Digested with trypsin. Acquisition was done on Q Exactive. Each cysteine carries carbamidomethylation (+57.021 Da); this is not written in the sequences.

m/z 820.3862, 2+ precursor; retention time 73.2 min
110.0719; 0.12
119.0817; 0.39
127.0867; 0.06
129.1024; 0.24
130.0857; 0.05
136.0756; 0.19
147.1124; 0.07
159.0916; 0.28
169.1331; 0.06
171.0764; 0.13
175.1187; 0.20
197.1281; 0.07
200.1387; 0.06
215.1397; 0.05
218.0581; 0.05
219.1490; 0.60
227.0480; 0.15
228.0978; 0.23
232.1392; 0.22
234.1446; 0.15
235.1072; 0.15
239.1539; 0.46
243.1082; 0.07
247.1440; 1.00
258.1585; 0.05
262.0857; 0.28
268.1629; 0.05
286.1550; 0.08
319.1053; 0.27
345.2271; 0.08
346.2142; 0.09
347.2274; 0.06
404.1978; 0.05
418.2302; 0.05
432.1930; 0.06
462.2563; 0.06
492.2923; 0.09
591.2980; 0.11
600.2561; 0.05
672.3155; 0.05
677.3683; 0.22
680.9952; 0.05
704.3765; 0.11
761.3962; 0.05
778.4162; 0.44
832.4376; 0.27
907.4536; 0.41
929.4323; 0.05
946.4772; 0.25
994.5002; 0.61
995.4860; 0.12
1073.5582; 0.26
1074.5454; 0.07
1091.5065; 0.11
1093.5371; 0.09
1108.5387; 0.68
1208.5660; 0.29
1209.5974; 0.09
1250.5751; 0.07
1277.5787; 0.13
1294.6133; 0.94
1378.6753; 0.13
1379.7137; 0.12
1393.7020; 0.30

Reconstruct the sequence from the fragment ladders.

The neutral mass calculated from the precursor m/z 820.3862 and charge 2+ is 1638.758 Da.

The y-ion series, read from the C-terminus, with a start of 19.018 (water plus a proton):
y1 147.1124: +128.0946 = K
y2 234.1446: +87.0322 = S
y3 347.2274: +113.0828 = L/I
y4 462.2563: +115.0289 = D
y5 591.2980: +129.0417 = E
y6 704.3765: +113.0785 = L/I
y ion 832.4376: +128.0611 = tentatively Q, or A + G, order unknown
y ion 946.4772: +114.0396 = N
y ion 1093.5371: +147.0599 = F
y ion 1208.5660: +115.0289 = D
y ion 1378.6753: +170.1093 = tentatively A + V, or G + L/I, order unknown
Subtracting the last y ion from MH+: 261.09 = tentatively C(+57.02) + T, or M(+15.99) + N, order unknown

b series, N-terminal end first, starting from the mass of a proton (1.007):
b2 262.0857: +261.0784 = tentatively C(+57.02) + T, or M(+15.99) + N, order unknown
b3 319.1053: +57.0196 = G
b4 432.1930: +113.0877 = L/I

From these steps alone: [261.0784 Da]GLDFN[128.0611 Da]LEDLSK. Each L may be isoleucine.

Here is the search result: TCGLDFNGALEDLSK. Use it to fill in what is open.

The gap of 261.0784 is TC[Carbamidomethyl], calculated 261.078.
The gap of 128.0611 is GA, calculated 128.059.
Its calculated mass is 1638.756 Da, and the precursor gives 1638.758.

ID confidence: confident
Fragment assignments: 129.1024 y1-H2O | 130.0857 y1-NH3 | 147.1124 y1 | 234.1446 y2 | 262.0857 b2 | 319.1053 b3 | 347.2274 y3 | 404.1978 a4 | 432.1930 b4 | 462.2563 y4 | 591.2980 y5 | 704.3765 y6 | 832.4376 y8 | 946.4772 y9 | 1093.5371 y10 | 1208.5660 y11 | 1378.6753 y13